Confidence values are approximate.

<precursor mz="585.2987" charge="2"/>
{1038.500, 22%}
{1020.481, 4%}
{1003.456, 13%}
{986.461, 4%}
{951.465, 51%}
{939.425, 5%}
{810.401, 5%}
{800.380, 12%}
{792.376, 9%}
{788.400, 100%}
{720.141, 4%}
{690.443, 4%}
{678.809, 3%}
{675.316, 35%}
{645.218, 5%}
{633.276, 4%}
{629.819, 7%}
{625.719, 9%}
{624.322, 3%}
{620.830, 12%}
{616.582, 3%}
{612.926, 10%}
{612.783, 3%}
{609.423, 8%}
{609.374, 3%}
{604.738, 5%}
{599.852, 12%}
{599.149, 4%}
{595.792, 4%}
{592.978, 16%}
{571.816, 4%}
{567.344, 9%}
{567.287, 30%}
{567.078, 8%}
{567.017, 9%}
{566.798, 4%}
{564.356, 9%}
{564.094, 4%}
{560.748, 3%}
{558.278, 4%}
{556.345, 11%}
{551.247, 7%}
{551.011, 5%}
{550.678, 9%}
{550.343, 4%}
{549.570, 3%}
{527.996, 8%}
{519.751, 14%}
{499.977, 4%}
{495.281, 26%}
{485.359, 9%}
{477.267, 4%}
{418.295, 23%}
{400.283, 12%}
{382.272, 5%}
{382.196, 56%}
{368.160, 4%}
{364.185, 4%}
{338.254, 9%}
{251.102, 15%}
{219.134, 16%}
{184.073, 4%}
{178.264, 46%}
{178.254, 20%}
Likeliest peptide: VLM[Oxidation]WEIYSL - 99%
PTMs: oxidation on M3 | Precursor error: -0.8 ppm | Bonds covered: 6 of 8 | Protein's organism: Homo sapiens
Interpreted peaks: 219.134: y2; 382.196: y3; 495.281: y4; 624.322: y5; 810.401: y6; 675.316: b5; 788.400: b6; 951.465: b7; 1038.500: b8; 364.185: y3-H2O; 477.267: y4-H2O; 939.425: y7-H2O; 1020.481: b8-H2O; 251.102: YS internal

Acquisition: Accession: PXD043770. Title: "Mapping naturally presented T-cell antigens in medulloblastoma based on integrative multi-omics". Sample origin: Homo sapiens. Conditions of this sample: material: brain tumor tissue; clinical group: medulloblastoma; extract: HLA class I immunoprecipitation (W6/32). The spectra come from peptides that were not subjected to protease digestion. Run on Orbitrap Fusion Lumos, fragmented with CID.